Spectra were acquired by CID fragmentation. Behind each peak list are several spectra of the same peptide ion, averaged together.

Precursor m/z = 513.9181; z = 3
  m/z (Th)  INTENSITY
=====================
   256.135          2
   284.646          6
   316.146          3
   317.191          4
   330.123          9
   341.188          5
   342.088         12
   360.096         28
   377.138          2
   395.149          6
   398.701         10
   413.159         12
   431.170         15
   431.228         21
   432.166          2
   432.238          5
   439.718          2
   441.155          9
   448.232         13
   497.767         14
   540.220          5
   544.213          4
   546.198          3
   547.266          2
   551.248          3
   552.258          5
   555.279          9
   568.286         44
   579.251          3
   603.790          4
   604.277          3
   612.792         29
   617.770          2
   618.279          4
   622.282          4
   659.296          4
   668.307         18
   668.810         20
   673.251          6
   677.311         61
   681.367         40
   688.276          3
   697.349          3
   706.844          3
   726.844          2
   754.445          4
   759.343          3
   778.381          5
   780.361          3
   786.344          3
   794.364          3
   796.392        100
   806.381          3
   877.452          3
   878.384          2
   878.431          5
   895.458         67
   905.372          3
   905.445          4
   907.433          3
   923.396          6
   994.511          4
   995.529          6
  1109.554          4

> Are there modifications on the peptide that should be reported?
Nope.

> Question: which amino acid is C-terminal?
It is arginine (R).

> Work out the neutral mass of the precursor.
1538.732 Da, calculated as (m/z − 1.00728) × 3.

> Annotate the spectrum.
y3 (317.191); y4 (431.228); y5 (568.286); y5²⁺ (284.646); y6 (681.367); y6²⁺ (341.188); y7 (796.392); y7²⁺ (398.701); y8 (895.458); y8²⁺ (448.232); y9²⁺ (497.767); y10 (1109.554); y10²⁺ (555.279); y11²⁺ (612.792); y12²⁺ (677.311); y13²⁺ (726.844); b3 (316.146); b4 (431.170); b5 (546.198); y7-H2O (778.381); y8-H2O (877.452); y8-NH3 (878.431); y8-NH3²⁺ (439.718); y11-H2O²⁺ (603.790); y11-NH3²⁺ (604.277); y12-H2O²⁺ (668.307); b4-H2O (413.159); int(DDV) (330.123); int(EDD-H2O) (342.088); int(EDD) (360.096); b4 M+1 (432.166); y4 M+1 (432.238); y12-H2O²⁺ M+1 (668.810)

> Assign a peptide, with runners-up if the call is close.
SVEDDVVDLHNAAR (99%)

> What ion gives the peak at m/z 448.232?
The peak at m/z 448.232 is assigned to y8²⁺, which represents the last 8 residues (VDLHNAAR), charge 2+.

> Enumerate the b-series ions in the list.
b3, b4 and b5.

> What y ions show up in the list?
y3, y4, y5, y6, y7, y8, y9, y10, y11, y12 and y13.